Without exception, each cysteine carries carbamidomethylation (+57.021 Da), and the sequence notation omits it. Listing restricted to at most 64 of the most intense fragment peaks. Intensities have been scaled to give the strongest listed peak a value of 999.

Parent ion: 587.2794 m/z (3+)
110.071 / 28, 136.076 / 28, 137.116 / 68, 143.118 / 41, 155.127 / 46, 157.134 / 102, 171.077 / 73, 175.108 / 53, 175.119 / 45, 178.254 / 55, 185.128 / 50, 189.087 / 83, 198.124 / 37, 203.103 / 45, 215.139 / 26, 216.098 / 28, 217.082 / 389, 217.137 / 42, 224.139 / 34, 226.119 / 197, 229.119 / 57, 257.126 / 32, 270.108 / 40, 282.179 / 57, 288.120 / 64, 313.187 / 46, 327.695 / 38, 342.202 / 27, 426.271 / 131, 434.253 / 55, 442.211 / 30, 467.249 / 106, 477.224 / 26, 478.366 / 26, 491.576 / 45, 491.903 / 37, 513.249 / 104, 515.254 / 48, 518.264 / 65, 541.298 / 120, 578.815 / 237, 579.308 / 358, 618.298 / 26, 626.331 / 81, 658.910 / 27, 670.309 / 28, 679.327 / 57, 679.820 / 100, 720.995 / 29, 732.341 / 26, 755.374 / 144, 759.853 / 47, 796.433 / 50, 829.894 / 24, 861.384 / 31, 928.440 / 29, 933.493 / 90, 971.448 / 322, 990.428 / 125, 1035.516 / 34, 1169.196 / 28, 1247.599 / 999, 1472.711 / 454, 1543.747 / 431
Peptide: TDAPQPDVK[Label:13C(6)15N(2)]EEEEEK[Label:13C(6)15N(2)] - 45%
Neutral mass: 1758.816 Da
Peaks accounted for: 137.116 y1-H2O; 155.127 y1; 189.087 a2; 198.124 int PQ-CO; 217.082 b2; 226.119 int PQ; 270.108 b3-H2O; 288.120 b3; 491.576 y12+++; 515.254 y13+++; 518.264 y8++; 679.327 y11-H2O++; 679.820 y11-NH3++; 829.894 y14++; 1035.516 y8; 1247.599 y10; 1472.711 y12; 1543.747 y13

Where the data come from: The sample derives from Homo sapiens. Recorded for this sample: strain: Jurkat T cells with heavy-labelled Raji B cells; material: PD-1-OST affinity-purified complexes from cell lysate; extract: Strep-Tactin affinity purification. Peptides were produced with trypsin as the protease. Source instrument: Orbitrap Fusion Lumos. Fragments with a clear isotope pattern were recalculated as singly charged ions.